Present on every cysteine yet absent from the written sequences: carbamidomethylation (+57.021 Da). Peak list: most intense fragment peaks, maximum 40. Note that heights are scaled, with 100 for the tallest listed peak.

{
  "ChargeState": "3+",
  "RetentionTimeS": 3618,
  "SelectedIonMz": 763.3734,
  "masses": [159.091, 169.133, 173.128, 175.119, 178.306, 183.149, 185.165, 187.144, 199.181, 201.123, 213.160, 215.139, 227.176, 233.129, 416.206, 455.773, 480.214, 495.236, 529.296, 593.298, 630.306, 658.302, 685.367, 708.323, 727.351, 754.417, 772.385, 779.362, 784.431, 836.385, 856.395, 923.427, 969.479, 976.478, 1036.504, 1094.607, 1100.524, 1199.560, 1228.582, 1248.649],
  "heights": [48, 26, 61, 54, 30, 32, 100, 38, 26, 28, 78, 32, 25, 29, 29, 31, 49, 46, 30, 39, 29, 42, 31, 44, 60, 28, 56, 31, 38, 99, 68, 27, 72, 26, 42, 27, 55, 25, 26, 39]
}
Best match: LVGPNGFVFTESGFGADIGM(ox)EK
Estimated probability: 90%
Molecular formula: C103H154N24O33S; Monoisotopic mass: 2287.0831 Da; Observed mass: 2287.098 Da; Order not fixed by the main ion series: L1-V2, G3-F7, F9-F14, G19-K22
Identified fragments: 185.165 is a2; 213.160 is b2; 480.214 is y4; 529.296 is y5-CH4SO; 593.298 is y5; 685.367 is b7; 708.323 is y6; 772.385 is y8-CH4SO; 779.362 is y7; 784.431 is b8; 836.385 is y8; 976.478 is y10-CH4SO

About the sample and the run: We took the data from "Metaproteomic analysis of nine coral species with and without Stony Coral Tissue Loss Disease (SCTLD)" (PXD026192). Conditions of this sample: organism: Meandrina meandrites; material: coral nubbin (tissue with skeleton). The enzyme used for digestion was trypsin. Recorded on Orbitrap Fusion Lumos.